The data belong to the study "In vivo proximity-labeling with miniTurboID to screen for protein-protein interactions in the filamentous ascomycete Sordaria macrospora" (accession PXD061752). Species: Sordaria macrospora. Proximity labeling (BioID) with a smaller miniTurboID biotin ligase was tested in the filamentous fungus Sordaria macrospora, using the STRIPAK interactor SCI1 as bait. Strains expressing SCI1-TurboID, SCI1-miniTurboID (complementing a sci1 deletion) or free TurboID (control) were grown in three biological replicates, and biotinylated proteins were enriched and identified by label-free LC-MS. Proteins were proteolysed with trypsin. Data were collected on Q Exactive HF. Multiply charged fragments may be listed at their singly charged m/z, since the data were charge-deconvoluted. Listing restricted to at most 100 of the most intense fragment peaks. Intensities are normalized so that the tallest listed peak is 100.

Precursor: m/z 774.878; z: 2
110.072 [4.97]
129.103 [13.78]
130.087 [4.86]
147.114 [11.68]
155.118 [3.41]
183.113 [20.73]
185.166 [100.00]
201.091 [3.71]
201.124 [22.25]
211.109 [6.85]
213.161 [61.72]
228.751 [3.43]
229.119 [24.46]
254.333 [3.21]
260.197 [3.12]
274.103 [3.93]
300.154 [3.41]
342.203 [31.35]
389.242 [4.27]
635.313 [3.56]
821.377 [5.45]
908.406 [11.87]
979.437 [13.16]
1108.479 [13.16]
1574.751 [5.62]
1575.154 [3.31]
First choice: LVEVEASGEMDELK (0.99)
Modified residues: none; Formula: C65H109N15O26S; Monoisotopic mass: 1547.7389 Da; Explained intensity: 88%; Backbone bonds with an ion: 10 of 13; From protein: histidine kinase (SMACR_00616, A0A8S8ZHC5); Protein's organism: Sordaria macrospora; Residues whose order the peaks leave open: L1-V2, G8-E9, M10-D11
Assignments: 147.114 [y1] | 260.197 [y2] | 389.242 [y3] | 635.313 [y5] | 821.377 [y7] | 908.406 [y8] | 979.437 [y9] | 1108.479 [y10] | 213.161 [b2] | 342.203 [b3] | 129.103 [y1-18] | 130.087 [y1-17] | 185.166 [a2] | 201.124 [int VE-28] | 211.109 [int VE-18] | 229.119 [int VE] | 274.103 [int SGE] | 300.154 [int VEA]